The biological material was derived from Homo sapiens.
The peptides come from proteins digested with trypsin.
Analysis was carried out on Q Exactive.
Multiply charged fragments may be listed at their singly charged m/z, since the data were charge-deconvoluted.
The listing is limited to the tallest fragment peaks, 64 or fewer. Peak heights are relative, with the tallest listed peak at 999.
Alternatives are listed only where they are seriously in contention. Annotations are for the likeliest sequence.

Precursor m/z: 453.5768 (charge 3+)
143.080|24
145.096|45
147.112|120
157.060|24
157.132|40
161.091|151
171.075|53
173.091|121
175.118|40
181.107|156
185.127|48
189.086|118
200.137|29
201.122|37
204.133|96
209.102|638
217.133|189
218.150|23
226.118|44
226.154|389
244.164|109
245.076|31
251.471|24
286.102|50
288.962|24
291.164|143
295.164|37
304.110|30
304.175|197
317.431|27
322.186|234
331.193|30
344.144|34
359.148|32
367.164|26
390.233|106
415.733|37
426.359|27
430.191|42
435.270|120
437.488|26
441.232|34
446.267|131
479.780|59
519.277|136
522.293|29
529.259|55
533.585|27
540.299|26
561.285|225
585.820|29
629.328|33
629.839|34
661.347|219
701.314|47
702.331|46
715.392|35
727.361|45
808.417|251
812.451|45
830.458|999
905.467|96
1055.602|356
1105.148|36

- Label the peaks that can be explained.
  y1 +K 147.112, y2 +G 204.133, y3 +S 291.164, y4 +V 390.233, y5 +E 519.277, y8 +PTI 830.458, y8 2+ 415.733, y9 2+ +K 479.780, y10 +P 1055.602, y11 2+ +D 585.820, y12 2+ +S 629.328, b2 +TS 189.086, b3 +D 304.110, b5 +PK 529.259, b7 +PT 727.361, y7-H2O 715.392, y8-H2O 812.451, b2-H2O 171.075, b3-H2O 286.102, a2 161.091, internal-PTIE 441.232, internal-PTIEV 540.299

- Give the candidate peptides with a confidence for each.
  TSDPKPTIEVSGK (prob. 0.99)

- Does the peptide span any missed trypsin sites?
  No, none.

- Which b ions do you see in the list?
  b2, b3, b5 and b7.

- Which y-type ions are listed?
  y1, y2, y3, y4, y5, y8, y9, y10, y11 and y12.

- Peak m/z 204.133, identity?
  m/z 204.133 represents y2, namely the last 2 residues (GK), charge 1+.